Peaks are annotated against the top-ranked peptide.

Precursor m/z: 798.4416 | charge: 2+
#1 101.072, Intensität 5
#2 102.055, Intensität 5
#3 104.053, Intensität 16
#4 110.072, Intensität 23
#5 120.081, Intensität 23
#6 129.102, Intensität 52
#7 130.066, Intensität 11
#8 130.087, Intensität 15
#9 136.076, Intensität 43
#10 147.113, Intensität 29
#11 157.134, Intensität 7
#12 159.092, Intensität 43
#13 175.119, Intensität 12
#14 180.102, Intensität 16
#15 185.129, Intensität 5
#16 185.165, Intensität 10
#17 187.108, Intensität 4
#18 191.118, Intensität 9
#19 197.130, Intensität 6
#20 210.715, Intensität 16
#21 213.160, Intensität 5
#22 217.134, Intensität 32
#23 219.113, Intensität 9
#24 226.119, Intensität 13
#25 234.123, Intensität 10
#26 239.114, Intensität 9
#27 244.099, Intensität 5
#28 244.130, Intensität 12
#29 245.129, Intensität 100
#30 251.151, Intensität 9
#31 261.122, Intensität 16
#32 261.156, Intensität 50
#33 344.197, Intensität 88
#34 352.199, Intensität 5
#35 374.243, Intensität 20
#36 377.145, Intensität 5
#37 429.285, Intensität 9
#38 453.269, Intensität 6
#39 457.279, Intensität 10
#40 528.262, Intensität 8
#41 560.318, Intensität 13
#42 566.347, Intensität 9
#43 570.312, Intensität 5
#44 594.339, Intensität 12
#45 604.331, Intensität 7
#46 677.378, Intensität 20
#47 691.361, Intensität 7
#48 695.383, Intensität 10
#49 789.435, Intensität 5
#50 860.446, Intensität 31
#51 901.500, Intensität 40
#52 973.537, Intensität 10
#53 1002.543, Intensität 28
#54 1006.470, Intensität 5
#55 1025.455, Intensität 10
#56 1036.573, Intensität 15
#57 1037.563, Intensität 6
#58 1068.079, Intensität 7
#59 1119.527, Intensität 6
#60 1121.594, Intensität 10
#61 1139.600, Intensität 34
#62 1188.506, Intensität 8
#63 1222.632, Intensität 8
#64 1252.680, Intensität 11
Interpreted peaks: imm(M) 104.05, imm(H) 110.07, imm(F) 120.08, y1-H2O 129.10, y1-NH3 130.09, y1 147.11, imm(W) 159.09, internal VI-CO 185.17, internal VI 213.16, a2 217.13, internal HT 239.11, y2-NH3 244.13, b2 245.13, internal IH 251.15, y2 261.16, b3 344.20, internal IHT 352.20, y3 374.24, a4 429.29, b8^2 453.27, b4 457.28, internal PLMW 528.26, y4 560.32, a5 566.35, y9^2 570.31, b5 594.34, b6-H2O 677.38, y5 691.36, b6 695.38, parent-H2O^2 789.44, y7 901.50, y8 1002.54, b9 1036.57, y9-H2O 1121.59, y9 1139.60, b10 1222.63, y10 1252.68
Candidate sequences:
1) PFVIHTPLMWLNK | 99%
Modifications: none
Formula: C78H118N18O16S
Calculated mass: 1594.8694 Da
Precursor mass error: -0.5 ppm
Explained intensity: 74%
Protein's organism: Bacillus subtilis
Precursor neutral mass: 1594.869 Da
Order taken from the database: P1-F2, P7-L8

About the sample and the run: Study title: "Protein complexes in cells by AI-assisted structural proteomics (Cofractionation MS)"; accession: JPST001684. organism=Bacillus subtilis subsp. subtilis str. 168. Sample details: strain: 168. The digestion used trypsin. The spectra were recorded on Q Exactive.